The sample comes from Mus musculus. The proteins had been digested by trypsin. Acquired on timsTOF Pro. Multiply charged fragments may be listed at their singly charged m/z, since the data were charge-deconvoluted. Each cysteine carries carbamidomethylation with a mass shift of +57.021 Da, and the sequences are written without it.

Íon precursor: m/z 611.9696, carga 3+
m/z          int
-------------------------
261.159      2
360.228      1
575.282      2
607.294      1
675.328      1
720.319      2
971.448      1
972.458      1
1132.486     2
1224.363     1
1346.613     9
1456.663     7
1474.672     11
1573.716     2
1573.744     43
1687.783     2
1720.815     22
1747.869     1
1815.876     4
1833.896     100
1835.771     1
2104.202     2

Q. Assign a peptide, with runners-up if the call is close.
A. IFVQK[hydroxyisobutyryl]CAQCHTVEK (confidence 90%)

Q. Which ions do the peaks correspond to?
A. 1833.896 prec, 1573.744 y12, 1720.815 y13, 1474.672 y11, 1346.613 y10, 1456.663 y11-H2O, 1132.486 y9, 1687.783 b13, 261.159 b2, 972.458 y8, 360.228 b3

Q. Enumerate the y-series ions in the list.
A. y8, y9, y10, y11, y12 and y13.

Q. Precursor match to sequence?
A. Expected m/z 611.9711; deviation -2.4 ppm.

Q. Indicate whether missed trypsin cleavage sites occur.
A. No site was missed.

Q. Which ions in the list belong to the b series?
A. b2, b3 and b13.